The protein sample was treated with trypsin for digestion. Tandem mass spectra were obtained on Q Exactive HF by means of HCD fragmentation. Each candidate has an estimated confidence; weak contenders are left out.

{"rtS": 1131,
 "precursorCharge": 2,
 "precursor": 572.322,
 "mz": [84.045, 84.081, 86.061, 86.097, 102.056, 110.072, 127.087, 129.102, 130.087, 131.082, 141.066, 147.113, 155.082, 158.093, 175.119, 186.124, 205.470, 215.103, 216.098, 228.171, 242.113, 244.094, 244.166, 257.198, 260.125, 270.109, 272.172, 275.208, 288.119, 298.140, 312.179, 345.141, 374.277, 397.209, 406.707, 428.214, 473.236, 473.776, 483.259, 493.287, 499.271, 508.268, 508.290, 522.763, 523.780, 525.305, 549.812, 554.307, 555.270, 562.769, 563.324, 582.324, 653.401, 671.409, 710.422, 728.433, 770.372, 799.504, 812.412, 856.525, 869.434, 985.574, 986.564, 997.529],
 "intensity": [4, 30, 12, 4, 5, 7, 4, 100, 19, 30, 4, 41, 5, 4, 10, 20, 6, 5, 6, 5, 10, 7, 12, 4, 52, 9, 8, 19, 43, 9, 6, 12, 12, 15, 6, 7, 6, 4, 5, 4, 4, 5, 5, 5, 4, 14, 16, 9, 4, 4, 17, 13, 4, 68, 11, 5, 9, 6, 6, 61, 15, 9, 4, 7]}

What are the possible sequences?
[Carbamidomethyl]-TEGKPAEVKK (highly likely)

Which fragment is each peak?
84.045 imm(E-H2O); 84.081 imm(K-NH3); 102.056 imm(E); 129.102 y_1-H2O; 130.087 y_1-NH3; 131.082 a_1; 147.113 y_1; 186.124 internal GK; 228.171 internal VK; 257.198 y_2-H2O; 260.125 a_2; 270.109 b_2-H2O; 275.208 y_2; 288.119 b_2; 298.140 internal PAE; 345.141 b_3; 374.277 y_3; 397.209 internal PAEV; 473.236 b_4; 493.287 y_9^2+; 499.271 b_9^2+; 525.305 internal PAEVK; 653.401 y_6-H2O; 671.409 y_6; 770.372 b_7; 799.504 y_7; 856.525 y_8; 869.434 b_8; 985.574 y_9; 997.529 b_9

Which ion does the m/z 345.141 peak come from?
The ion b_3 gives the peak at m/z 345.141; it corresponds to the first 3 residues (TEG), charge 1+.

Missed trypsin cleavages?
1 left uncut: after K9.